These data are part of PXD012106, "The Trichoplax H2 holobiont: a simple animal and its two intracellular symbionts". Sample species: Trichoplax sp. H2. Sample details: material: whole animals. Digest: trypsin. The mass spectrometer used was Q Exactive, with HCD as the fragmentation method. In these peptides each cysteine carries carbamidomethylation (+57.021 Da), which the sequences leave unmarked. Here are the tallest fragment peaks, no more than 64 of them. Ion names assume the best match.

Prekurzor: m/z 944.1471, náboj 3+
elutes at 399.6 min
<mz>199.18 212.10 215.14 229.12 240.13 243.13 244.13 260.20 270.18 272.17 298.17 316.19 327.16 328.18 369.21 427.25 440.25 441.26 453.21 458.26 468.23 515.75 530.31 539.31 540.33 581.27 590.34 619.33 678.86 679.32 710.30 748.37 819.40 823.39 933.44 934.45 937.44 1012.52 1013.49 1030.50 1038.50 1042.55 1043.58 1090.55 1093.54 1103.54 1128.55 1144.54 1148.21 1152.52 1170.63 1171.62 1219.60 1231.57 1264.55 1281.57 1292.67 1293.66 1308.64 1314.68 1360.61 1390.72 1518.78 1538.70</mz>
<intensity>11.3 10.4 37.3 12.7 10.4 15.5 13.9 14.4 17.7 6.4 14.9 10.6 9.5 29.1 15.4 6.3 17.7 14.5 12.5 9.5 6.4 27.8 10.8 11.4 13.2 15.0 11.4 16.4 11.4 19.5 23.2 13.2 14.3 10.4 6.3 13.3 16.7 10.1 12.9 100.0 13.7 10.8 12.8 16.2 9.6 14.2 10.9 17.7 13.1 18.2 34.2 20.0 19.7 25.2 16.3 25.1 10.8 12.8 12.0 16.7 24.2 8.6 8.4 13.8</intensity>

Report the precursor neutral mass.
Using (m/z − 1.00728) × 3, the mass is 2829.419 Da.

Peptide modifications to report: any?
No, none to report.

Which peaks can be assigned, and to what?
y3 = 453.21, y4 = 581.27, y5 = 710.30, y6 = 823.39, y7 = 937.44, y8 = 1038.50, y9 = 1152.52, y10 = 1281.57, y13 = 1538.70, b2 = 229.12, b3 = 328.18, b4 = 441.26, b5 = 540.33, y10-NH3 = 1264.55, y24-H2O^2+ = 1292.67, int(GIV) = 270.18, int(DVLV) = 427.25

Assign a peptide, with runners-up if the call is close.
LDVLVNNAGIVALGSIENTNLEQYDR
How sure: fairly high
Alternative assignments: none found

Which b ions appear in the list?
b2, b3, b4 and b5.

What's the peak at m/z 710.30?
You are looking at y5 at m/z 710.30, which corresponds to the last 5 residues (EQYDR), charge 1+.